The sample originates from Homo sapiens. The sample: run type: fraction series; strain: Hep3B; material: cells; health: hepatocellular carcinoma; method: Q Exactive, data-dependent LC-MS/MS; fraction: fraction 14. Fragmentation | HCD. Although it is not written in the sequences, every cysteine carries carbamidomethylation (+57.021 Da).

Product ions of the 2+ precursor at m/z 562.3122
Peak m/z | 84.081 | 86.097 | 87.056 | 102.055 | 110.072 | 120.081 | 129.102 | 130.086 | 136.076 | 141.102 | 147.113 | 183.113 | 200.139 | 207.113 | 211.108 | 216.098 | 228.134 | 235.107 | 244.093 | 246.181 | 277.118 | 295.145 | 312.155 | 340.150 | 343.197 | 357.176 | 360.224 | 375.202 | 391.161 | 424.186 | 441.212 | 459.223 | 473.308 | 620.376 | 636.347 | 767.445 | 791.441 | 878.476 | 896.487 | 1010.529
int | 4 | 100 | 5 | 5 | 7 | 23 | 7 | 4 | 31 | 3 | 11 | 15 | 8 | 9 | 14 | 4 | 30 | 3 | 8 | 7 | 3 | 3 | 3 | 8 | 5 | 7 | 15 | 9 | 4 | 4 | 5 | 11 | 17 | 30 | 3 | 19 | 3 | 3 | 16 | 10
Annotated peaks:
147.113 y1
246.181 y2
360.224 y3
473.308 y4
620.376 y5
767.445 y6
896.487 y7
1010.529 y8
228.134 b2
357.176 b3
129.102 y1-H2O
130.086 y1-NH3
343.197 y3-NH3
878.476 y7-H2O
211.108 b2-NH3
340.150 b3-NH3
200.139 a2
216.098 internal NE-CO
244.093 internal NE
277.118 internal EF
295.145 internal FF
375.202 internal FLN
391.161 internal NEF
424.186 internal EFF
84.081 imm. K-NH3
86.097 imm. L/I
87.056 imm. N
102.055 imm. E
120.081 imm. F
Candidates:
  LNEFFLNVK, probability 0.99
Modified residues: none
Formula: C54H82N12O14
Explained intensity: 80%
Taxon: Homo sapiens
Observed mass: 1122.610 Da
Residues whose order the peaks leave open: none